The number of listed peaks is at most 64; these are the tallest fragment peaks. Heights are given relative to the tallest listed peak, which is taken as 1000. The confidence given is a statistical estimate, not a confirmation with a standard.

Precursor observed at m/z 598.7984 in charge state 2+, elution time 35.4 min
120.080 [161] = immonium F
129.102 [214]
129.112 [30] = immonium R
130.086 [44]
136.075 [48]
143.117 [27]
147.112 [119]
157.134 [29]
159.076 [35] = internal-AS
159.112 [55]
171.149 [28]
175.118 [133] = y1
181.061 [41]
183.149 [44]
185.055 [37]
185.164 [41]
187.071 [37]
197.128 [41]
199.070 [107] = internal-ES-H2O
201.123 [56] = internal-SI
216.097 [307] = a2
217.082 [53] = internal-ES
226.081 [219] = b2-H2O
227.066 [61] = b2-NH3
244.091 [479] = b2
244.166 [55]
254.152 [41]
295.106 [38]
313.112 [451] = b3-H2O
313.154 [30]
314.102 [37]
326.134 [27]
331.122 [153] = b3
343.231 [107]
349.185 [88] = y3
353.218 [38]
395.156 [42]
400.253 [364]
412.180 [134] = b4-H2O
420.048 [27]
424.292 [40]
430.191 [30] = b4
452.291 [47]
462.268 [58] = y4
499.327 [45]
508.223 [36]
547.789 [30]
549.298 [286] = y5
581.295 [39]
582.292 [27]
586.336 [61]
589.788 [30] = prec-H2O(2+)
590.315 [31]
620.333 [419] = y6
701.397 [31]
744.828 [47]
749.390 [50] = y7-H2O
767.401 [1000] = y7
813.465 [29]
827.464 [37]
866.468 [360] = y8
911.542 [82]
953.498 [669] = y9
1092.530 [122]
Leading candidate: NESVFASISSR [99%]
Modified residues: none | Elemental formula: C50H81N15O19 | Calculated monoisotopic mass: 1195.5833 Da | Precursor error: -0.9 ppm | Protein: WD_REPEATS_REGION domain-containing protein (sec-31, G5EFY6) | Species: Caenorhabditis elegans | Precursor neutral mass: 1195.582 Da

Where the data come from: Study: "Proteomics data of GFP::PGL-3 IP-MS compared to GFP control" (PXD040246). This one is from Caenorhabditis elegans. The peptides result from digestion with trypsin. These are HCD spectra acquired on Orbitrap Exploris 480.